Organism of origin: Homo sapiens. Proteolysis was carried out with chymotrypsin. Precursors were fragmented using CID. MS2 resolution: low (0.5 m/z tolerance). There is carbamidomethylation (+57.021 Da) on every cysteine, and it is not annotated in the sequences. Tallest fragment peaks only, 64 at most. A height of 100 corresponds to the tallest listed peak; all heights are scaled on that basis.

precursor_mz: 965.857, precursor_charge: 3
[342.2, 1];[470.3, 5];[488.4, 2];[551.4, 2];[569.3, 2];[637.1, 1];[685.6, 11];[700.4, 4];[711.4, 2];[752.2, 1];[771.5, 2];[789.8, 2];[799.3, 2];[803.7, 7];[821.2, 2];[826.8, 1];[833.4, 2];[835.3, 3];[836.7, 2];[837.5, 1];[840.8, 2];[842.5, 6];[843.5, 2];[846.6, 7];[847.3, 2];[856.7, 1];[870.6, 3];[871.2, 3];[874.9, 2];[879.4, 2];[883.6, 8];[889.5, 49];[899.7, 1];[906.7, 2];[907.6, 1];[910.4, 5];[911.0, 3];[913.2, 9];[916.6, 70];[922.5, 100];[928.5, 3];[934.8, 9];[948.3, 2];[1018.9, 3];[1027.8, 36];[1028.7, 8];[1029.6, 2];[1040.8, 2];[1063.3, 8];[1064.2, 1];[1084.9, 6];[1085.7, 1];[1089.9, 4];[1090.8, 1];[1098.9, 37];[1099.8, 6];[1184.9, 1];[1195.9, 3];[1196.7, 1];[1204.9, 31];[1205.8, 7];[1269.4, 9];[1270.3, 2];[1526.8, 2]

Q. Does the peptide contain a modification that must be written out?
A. No, nothing to report.

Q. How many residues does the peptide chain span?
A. Number of residues: 28.

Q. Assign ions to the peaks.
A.
488.4 → y4
685.6 → b13(2+) or b20(3+)
700.4 → y6
835.3 → b16(2+)
842.5 → y8
843.5 → y8+i
870.6 → b17(2+)
883.6 → b8
889.5 → b26(3+)
922.5 → b27(3+)
934.8 → b18(2+)
1027.8 → b20(2+)
1063.3 → b21(2+)
1098.9 → b22(2+)
1195.9 → b24-18(2+)
1204.9 → b24(2+)
1269.4 → b25(2+)

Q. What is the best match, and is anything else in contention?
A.
* VAVEERKAAGSRDVSLAKADAAPDEKVL	0.99

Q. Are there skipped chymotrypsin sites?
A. After L16; 1 in total.

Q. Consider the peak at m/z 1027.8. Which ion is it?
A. mz=1027.8; ion=b20(2+); description=the first 20 residues (VAVEERKAAGSRDVSLAKAD), charge 2+

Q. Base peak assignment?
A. Peak at m/z 922.5, assigned b27(3+): the first 27 residues (VAVEERKAAGSRDVSLAKADAAPDEKV), charge 3+.